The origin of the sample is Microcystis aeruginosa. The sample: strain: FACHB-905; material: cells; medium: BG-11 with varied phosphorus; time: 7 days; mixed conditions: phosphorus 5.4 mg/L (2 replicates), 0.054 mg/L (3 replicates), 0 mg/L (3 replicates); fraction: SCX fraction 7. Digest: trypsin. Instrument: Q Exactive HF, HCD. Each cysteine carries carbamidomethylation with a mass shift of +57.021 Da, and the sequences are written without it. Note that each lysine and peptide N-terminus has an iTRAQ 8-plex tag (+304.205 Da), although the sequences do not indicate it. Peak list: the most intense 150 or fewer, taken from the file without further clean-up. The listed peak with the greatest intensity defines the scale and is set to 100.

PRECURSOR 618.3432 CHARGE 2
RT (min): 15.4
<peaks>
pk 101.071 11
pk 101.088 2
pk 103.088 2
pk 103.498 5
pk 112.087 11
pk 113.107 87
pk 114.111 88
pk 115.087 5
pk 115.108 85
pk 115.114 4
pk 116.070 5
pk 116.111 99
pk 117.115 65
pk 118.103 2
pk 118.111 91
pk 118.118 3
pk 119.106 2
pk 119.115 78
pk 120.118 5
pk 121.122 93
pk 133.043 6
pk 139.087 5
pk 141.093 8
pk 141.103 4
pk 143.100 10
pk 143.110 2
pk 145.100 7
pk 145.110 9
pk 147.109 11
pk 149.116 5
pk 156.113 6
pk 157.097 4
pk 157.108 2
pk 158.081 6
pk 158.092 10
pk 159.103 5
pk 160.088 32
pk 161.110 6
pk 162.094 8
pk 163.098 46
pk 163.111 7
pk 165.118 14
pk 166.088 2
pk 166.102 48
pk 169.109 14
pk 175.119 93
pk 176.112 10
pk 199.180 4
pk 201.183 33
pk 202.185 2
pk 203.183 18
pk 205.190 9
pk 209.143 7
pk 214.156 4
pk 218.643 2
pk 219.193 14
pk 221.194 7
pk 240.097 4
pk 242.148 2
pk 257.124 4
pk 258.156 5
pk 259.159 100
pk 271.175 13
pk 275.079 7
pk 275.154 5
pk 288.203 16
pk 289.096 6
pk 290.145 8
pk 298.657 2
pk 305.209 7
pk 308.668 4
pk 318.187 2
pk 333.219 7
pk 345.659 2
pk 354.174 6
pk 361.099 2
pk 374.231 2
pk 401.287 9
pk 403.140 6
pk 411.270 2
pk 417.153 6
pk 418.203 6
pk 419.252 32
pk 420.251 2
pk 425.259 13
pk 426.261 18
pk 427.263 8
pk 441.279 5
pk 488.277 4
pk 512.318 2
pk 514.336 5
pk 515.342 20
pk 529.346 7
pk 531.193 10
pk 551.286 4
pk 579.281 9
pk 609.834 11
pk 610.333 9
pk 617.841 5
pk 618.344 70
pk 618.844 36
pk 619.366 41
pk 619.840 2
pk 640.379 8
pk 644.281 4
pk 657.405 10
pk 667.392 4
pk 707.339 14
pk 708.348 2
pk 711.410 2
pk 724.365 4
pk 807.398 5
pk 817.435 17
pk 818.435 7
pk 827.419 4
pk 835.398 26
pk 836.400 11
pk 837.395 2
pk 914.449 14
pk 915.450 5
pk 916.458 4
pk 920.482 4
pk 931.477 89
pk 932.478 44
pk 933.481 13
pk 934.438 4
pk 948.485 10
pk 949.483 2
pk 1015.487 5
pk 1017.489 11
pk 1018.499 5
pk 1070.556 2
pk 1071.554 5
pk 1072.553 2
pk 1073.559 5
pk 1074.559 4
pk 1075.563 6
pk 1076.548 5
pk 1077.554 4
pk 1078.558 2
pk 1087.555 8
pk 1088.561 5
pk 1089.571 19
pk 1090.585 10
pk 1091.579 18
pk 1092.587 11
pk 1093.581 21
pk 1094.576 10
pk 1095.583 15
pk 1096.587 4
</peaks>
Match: NCQQIIR
ID confidence: 99%
Alternative assignments: none found
Mods: only the fixed ones
Chemical formula: C44[13C]7H90N17[15N]O15S
Precursor error: -3.3 ppm
Share of listed intensity explained: 52%
Backbone bonds with an ion: 6 of 6
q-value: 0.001
Taxon: Microcystis aeruginosa
Precursor neutral mass: 1234.672 Da
Stretches of unproven order: none
What each peak is: 116.111 (reporter); 121.122 (reporter); 175.119 (y1); 118.111 (reporter); 114.111 (reporter); 113.107 (reporter); 115.108 (reporter); 119.115 (reporter); 618.344 (precursor++); 117.115 (reporter); 618.844 (precursor++ isotope); 419.252 (b1); 835.398 (b4); 817.435 (y6); 288.203 (y2); 707.339 (b3); 271.175 (y2-NH3); 101.071 (imm. Q); 112.087 (imm. R-NH3); 836.400 (b4 isotope); 609.834 (precursor-NH3++); 158.092 (y1-NH3); 657.405 (y5); 948.485 (b5); 401.287 (y3); 579.281 (b2); 610.333 (precursor-NH3++ isotope); 640.379 (y5-NH3); 529.346 (y4); 818.435 (y6 isotope); 417.153 (int. CQQ); 133.043 (imm. C(cam)); 120.118 (reporter); 551.286 (a2); 115.114 (reporter); 118.118 (reporter); 119.106 (reporter); 949.483 (b5 isotope); 708.348 (b3 isotope); 420.251 (b1 isotope); 512.318 (y4-NH3); 157.108 (y1-H2O); 118.103 (reporter)